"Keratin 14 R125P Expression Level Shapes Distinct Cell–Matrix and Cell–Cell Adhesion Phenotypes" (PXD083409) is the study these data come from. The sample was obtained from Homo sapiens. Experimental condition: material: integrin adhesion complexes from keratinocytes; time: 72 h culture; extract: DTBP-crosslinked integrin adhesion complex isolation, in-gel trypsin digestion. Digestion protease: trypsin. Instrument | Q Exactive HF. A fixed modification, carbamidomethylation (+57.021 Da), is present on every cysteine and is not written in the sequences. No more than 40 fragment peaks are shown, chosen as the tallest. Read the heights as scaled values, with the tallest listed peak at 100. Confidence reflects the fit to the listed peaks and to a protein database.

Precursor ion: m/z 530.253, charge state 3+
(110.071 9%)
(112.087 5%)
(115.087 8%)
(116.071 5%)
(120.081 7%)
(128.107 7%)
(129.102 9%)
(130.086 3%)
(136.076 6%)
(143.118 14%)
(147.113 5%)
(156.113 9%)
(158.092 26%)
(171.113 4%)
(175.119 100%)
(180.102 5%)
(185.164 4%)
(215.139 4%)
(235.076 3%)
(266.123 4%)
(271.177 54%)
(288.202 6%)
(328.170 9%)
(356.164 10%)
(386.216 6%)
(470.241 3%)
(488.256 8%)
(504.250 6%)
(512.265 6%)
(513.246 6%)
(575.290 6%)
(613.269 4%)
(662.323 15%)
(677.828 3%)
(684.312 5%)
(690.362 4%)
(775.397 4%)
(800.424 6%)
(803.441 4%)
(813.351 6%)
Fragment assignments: y1 +R = 175.119; y4 +NQS = 504.250; y5 +A = 575.290; y6 +S = 662.323; y7 +L = 775.397; y9++ +AE = 488.256; b2 +HQ = 266.123; b5 +AFE = 613.269; b6 +A = 684.312; b7 +E = 813.351; y1-NH3 = 158.092; immonium H = 110.071; immonium R-NH3 = 112.087; immonium F = 120.081
Candidate: HQAFEAELSANQSR as its M+1 isotope, medium
Measured neutral mass: 1587.737 Da (M+1 peak)